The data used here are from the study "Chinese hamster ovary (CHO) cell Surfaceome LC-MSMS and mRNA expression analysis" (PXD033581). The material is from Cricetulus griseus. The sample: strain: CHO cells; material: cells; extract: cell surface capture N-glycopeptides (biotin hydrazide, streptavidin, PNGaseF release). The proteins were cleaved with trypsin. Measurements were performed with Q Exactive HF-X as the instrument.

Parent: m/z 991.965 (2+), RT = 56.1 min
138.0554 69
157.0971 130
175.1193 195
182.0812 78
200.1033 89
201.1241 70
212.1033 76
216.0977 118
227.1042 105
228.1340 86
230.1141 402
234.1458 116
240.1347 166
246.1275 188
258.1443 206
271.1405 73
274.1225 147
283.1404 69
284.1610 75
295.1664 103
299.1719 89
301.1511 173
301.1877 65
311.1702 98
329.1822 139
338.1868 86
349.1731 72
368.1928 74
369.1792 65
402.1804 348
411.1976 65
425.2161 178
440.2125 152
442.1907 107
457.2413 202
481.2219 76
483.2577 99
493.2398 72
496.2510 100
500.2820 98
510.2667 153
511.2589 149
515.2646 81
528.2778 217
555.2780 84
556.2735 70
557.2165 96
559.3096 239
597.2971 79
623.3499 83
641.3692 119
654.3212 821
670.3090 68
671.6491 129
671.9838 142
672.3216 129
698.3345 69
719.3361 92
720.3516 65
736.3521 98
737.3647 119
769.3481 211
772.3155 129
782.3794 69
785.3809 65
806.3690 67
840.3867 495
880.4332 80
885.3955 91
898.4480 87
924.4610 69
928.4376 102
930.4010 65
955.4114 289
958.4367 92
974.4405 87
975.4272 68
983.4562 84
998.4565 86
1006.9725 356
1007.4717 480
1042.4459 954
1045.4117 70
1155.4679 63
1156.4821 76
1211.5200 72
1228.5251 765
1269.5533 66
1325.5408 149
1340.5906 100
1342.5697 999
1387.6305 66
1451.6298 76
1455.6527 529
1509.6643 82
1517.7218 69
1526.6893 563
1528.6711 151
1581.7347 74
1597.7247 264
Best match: GVTQAALNWSDAN[Deamidated]GTASYR (very strong)
PTMs: deamidation on N13 | Theoretical neutral mass: 1981.9130 Da | Intensity explained: 61% | Bond coverage: 17 of 18 | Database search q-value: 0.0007 | Species: Cricetulus griseus | Neutral mass: 1981.915 Da
Fragment annotation: 157.0971 -> b2 | 175.1193 -> y1 | 200.1033 -> int. QA | 201.1241 -> int. VT | 212.1033 -> int. TQ-H2O | 228.1340 -> int. LN | 230.1141 -> int. TQ | 240.1347 -> b3-H2O | 258.1443 -> b3 | 271.1405 -> int. QAA | 283.1404 -> int. TQA-H2O | 299.1719 -> int. ALN | 301.1511 -> int. TQA | 311.1702 -> int. VTQ-H2O | 329.1822 -> int. VTQ | 338.1868 -> y2 | 368.1928 -> b4-H2O | 369.1792 -> b4-NH3 | 425.2161 -> y3 | 440.2125 -> b5-NH3 | 457.2413 -> b5 | 496.2510 -> y4 | 500.2820 -> a6 | 510.2667 -> b6-H2O | 528.2778 -> b6 | 597.2971 -> y5 | 623.3499 -> b7-H2O | 641.3692 -> b7 | 654.3212 -> y6 | 769.3481 -> y7 | 840.3867 -> y8 | 924.4610 -> b9-NH3 | 955.4114 -> y9 | 983.4562 -> precursor-NH3++ | 1042.4459 -> y10 | 1228.5251 -> y11 | 1325.5408 -> y12-NH3 | 1342.5697 -> y12 | 1455.6527 -> y13 | 1509.6643 -> y14-NH3 | 1526.6893 -> y14 | 1597.7247 -> y15